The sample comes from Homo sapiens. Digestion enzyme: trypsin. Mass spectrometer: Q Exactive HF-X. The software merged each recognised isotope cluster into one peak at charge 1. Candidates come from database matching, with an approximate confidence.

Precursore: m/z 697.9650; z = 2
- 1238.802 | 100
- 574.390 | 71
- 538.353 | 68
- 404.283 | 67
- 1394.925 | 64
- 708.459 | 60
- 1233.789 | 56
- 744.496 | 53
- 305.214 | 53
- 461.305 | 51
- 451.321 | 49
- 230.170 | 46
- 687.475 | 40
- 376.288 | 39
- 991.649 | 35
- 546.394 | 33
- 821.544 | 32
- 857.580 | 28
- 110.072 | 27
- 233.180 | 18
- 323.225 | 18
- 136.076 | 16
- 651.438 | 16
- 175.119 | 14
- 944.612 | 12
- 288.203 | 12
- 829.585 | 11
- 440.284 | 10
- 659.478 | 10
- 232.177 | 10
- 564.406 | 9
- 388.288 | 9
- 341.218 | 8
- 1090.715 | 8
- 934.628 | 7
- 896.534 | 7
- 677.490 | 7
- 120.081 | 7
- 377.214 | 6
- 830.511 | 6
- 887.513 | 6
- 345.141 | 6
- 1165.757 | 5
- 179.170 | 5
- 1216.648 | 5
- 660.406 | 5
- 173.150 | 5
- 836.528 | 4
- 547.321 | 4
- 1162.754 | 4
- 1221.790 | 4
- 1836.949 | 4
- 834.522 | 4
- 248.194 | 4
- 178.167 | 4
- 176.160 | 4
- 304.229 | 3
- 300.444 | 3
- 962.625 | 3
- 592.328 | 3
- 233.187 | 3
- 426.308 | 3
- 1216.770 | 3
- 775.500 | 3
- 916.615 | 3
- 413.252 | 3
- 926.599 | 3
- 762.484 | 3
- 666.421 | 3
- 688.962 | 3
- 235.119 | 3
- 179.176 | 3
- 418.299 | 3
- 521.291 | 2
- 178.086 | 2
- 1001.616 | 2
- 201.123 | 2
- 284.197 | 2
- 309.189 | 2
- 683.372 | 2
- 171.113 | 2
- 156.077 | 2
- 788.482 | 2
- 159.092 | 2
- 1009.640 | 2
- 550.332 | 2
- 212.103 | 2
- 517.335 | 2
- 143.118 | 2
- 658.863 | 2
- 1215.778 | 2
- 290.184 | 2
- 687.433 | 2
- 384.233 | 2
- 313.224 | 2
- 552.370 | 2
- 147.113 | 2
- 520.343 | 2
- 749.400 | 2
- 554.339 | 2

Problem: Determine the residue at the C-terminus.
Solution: Lysine, K.

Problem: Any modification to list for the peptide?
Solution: Yes, specifically a TMTpro tag on the N-terminus and a TMTpro tag on K8.

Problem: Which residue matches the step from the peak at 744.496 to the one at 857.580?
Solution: Difference 113.084, in line with leucine or isoleucine (L/I) (residue mass 113.084).

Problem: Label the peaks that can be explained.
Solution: 143.118 = int(GL-28); 171.113 = int(GL); 201.123 = int(IS); 284.197 = int(GLL); 305.214 = intact tag; 341.218 = int(GLLG); 376.288 = a(1); 404.283 = b(1); 451.321 = y(1); 461.305 = b(2); 520.343 = y(2)-18; 538.353 = y(2); 546.394 = a(3); 574.390 = b(3); 651.438 = y(3); 659.478 = a(4); 687.475 = b(4); 688.962 = precursor-18^2; 708.459 = y(4); 744.496 = b(5); 821.544 = y(5); 829.585 = a(6); 857.580 = b(6); 916.615 = y(6)-18; 926.599 = b(7)-18; 934.628 = y(6); 944.612 = b(7); 991.649 = y(7); 1394.925 = precursor

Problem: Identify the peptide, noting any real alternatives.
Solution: [+304.2071]-VGLLGISK[+304.2071]
ID confidence: 99%

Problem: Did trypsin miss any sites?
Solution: The peptide contains none.